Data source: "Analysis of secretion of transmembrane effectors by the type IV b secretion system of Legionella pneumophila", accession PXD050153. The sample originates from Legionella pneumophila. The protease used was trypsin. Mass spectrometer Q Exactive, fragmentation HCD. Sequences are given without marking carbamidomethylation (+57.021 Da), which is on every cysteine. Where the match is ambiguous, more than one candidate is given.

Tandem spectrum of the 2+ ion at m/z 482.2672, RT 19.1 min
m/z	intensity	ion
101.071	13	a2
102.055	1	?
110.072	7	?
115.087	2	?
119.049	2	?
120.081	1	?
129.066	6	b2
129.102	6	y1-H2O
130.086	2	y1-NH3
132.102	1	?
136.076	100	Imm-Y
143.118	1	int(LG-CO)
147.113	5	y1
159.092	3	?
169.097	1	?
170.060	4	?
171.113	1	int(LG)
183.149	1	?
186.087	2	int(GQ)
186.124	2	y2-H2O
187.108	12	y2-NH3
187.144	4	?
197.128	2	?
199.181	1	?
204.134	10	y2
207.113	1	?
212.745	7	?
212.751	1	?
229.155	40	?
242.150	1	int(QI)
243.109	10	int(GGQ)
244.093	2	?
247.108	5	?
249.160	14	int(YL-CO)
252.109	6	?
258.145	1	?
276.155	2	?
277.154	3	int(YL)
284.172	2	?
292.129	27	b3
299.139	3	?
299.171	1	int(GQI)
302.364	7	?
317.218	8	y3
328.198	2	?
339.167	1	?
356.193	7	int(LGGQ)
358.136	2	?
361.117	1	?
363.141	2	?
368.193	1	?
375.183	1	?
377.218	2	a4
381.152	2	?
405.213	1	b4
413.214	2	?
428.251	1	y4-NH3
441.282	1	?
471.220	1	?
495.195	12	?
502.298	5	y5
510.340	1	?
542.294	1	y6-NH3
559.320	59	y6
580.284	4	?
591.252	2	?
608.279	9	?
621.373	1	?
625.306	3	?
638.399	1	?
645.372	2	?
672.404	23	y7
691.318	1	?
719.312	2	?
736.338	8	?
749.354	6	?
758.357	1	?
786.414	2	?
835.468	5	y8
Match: GAYLGGQIGK (99%)
Modifications: none
Molecular formula: C43H70N12O13
Precursor mass error: +1.4 ppm
Bond coverage: 7 of 9
Termini: one end was not made by the enzyme
Order not fixed by the main ion series: G1-A2, G6-Q7